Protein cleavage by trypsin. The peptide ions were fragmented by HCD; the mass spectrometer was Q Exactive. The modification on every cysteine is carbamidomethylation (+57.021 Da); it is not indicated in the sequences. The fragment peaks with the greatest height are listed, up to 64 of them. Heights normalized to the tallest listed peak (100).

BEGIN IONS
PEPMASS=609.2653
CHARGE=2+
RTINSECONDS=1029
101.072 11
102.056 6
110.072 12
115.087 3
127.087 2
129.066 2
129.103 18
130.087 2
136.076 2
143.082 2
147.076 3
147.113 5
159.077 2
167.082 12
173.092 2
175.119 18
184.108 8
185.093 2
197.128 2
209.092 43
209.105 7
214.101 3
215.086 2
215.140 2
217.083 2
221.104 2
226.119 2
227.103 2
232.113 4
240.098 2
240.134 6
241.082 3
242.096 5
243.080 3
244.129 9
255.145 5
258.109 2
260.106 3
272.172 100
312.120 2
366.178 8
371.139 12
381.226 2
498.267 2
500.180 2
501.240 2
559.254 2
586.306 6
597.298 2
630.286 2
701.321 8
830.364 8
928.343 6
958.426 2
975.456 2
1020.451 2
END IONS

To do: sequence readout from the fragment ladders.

Neutral mass 1216.516 Da (precursor m/z 609.2653, 2+).

y series | from C-terminus | start H2O + H+ (19.018):
y1 175.119: +156.101 = R
y2 272.172: +97.053 = P
y4 501.240: +229.068 = perhaps D + N (order unknown)
y5 630.286: +129.046 = E
y6 701.321: +71.035 = A
y7 830.364: +129.043 = E
y8 958.426: +128.062 = Q
From the final y ion to the whole peptide (MH+): 259.10 = perhaps C(+57.02) + V, or M + Q (order unknown)

These singly charged ions give only part of the sequence: [gap 259.10]QEAE[gap 229.068]PR.

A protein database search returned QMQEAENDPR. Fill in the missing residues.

QM weighs 259.099, for the gap of 259.10.
ND weighs 229.070, for the gap of 229.068.
The whole peptide comes to 1216.514 Da, against 1216.516 measured.

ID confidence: 99%
Identified fragments: a1 = 101.07, imm. E = 102.06, y1 = 175.12, a2 = 232.11, QE-H2O internal = 240.10, b2-H2O = 242.10, b2-NH3 = 243.08, y2-NH3 = 255.15, QE internal = 258.11, b2 = 260.11, y2 = 272.17, b3-NH3 = 371.14, b4-NH3 = 500.18, y4 = 501.24, y5 = 630.29, y6 = 701.32, y7 = 830.36, b8-H2O = 928.34, y8 = 958.43